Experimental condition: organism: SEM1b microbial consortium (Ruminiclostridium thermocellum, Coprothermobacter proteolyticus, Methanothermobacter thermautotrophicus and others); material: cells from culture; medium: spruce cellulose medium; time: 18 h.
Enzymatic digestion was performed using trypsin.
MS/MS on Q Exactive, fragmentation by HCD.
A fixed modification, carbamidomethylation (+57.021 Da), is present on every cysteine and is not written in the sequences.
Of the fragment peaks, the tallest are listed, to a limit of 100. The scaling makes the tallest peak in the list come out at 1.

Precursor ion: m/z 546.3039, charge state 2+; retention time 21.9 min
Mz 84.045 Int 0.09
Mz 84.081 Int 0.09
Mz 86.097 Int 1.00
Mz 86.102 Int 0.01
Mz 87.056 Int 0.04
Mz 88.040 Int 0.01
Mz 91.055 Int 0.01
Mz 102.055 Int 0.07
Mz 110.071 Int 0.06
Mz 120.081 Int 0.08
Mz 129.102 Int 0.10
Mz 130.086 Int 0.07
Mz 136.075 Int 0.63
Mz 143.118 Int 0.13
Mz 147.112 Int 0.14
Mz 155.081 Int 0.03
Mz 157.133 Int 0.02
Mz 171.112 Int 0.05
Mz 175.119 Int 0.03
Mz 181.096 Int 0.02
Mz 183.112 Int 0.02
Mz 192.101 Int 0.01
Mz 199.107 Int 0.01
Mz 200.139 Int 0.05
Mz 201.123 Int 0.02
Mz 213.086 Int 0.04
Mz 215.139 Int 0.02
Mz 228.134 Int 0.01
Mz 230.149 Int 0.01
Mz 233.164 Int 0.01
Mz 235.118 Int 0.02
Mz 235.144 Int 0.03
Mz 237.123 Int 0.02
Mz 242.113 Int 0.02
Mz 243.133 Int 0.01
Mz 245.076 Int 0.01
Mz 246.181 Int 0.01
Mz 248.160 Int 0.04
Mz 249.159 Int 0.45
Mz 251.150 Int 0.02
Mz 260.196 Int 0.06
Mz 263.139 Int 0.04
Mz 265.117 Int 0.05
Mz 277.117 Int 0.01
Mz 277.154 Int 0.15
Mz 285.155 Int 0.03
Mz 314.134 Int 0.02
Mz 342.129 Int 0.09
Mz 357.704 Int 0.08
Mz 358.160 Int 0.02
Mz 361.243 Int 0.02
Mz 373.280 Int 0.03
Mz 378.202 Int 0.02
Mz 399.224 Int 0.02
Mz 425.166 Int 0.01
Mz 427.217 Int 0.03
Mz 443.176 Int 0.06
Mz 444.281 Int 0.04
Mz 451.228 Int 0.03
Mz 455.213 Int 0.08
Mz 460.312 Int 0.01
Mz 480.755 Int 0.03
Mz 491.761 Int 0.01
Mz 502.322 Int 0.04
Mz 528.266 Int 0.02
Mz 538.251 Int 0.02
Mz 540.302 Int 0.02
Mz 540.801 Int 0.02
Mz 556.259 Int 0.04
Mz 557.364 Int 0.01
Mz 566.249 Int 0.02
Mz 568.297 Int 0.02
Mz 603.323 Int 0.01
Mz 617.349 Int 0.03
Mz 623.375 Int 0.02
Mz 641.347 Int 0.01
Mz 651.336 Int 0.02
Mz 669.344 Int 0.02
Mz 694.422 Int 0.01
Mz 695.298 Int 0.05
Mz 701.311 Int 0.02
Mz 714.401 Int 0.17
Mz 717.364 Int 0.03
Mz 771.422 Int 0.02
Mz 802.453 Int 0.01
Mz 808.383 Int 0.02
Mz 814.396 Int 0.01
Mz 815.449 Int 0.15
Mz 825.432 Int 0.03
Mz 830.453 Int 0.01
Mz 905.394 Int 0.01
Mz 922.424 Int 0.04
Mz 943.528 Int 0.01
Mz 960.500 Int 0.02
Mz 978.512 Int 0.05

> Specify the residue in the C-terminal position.
Lysine [K].

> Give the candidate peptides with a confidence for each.
#1 IYTPDEILK (prob. 99%)

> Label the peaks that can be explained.
84.045  immonium E-18
84.081  immonium K-17
86.097  immonium L/I
88.040  immonium D
102.055  immonium E
129.102  y1-18
130.086  y1-17
136.075  immonium Y
147.112  y1
171.112  int TP-28
181.096  int TP-18
199.107  int TP
213.086  int PD
215.139  int EI-28
237.123  int YT-28
243.133  int EI
245.076  int DE
249.159  a2
260.196  y2
265.117  int YT
277.154  b2
314.134  int TPD
342.129  int PDE
357.704  y6^2
358.160  int DEI
373.280  y3
378.202  b3
399.224  y7-18^2
443.176  int TPDE
455.213  int PDEI
480.755  y8-18^2
502.322  y4
568.297  int PDEIL
617.349  y5
701.311  b6-18
714.401  y6
814.396  b7-18
815.449  y7
960.500  y8-18
978.512  y8

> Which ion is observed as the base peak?
Assignment for m/z 86.097: immonium L/I, i.e. the immonium ion of leucine or isoleucine.

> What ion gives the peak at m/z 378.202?
Ion: b3. m/z: 378.202. Corresponds to the first 3 residues (IYT), charge 1+.

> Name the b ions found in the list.
b2 and b3.